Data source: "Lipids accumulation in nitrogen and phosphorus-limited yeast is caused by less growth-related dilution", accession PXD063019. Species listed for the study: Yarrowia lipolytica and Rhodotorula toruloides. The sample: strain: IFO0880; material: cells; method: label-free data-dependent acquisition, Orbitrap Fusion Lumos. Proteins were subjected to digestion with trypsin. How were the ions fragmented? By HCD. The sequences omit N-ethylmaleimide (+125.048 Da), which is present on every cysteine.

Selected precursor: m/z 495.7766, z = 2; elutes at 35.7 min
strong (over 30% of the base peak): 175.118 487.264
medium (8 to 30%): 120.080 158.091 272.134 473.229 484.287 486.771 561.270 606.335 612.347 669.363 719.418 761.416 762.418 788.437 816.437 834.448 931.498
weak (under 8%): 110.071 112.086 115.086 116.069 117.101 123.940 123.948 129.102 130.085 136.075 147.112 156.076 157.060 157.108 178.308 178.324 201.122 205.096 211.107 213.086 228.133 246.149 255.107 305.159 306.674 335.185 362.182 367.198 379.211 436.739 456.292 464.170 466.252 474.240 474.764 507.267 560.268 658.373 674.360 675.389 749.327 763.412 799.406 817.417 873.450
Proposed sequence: RDLVQGFR
Confidence: 99%
Calculated monoisotopic mass: 989.5407 Da | Mass error: -2.0 ppm | Backbone bonds with an ion: 7 of 7 | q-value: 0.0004 | Measured neutral mass: 989.539 Da | Residues the ladder does not order: none
Ion assignments:
m/z 112.09: imm(R-NH3)
m/z 120.08: imm(F)
m/z 157.11: y1-H2O
m/z 158.09: y1-NH3
m/z 175.12: y1
m/z 205.10: int. GF
m/z 228.13: int. VQ
m/z 255.11: b2-NH3
m/z 272.13: b2
m/z 305.16: y2-NH3
m/z 306.67: b5^2
m/z 335.19: b6^2
m/z 362.18: y3-NH3
m/z 379.21: y3
m/z 456.29: a4
m/z 484.29: b4
m/z 486.77: precursor-H2O^2
m/z 487.26: precursor-NH3^2
m/z 507.27: y4
m/z 606.34: y5
m/z 612.35: b5
m/z 669.36: b6
m/z 719.42: y6
m/z 788.44: a7
m/z 799.41: b7-NH3
m/z 816.44: b7
m/z 817.42: y7-NH3
m/z 834.45: y7